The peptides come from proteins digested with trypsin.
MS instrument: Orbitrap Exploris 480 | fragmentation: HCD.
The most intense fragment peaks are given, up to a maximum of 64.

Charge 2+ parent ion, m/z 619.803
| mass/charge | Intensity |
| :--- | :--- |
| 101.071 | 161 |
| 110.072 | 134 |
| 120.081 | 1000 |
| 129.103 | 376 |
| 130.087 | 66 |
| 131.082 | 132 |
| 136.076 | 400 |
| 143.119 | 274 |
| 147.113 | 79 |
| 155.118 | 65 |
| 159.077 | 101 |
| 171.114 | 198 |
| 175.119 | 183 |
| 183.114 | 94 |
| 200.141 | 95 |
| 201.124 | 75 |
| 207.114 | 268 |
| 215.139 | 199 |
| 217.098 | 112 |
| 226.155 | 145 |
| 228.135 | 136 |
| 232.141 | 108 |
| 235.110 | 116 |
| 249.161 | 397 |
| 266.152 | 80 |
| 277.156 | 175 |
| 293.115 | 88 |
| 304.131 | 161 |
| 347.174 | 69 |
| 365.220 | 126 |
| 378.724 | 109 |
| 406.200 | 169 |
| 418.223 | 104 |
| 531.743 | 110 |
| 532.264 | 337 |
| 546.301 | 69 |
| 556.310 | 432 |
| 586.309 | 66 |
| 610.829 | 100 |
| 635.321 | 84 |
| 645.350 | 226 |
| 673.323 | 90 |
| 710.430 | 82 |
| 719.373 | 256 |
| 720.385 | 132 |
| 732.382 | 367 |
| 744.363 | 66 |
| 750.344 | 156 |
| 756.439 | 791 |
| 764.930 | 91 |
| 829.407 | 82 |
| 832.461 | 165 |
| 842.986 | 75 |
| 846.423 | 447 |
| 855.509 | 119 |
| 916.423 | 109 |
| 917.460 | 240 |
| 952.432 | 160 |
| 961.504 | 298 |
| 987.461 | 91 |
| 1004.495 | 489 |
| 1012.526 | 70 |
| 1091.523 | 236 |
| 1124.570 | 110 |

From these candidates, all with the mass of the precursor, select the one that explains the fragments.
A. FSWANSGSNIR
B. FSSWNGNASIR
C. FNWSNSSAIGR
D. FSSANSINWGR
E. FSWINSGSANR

D, FSSANSINWGR. Ion matches (b and y): 5 for A, 5 for B, 3 for C, 11 for D and 4 for E.

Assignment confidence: 99%
Marked peaks: 120.081 imm(F), 175.119 y1+, 207.114 a2+, 217.098 b2-H2O+, 232.141 y2+, 235.110 b2+, 304.131 b3-H2O+, 418.223 y3+, 532.264 y4+, 645.350 y5+, 732.382 y6+, 829.407 y7-NH3+, 846.423 y7+, 917.460 y8+, 987.461 y9-NH3+, 1004.495 y9+, 1091.523 y10+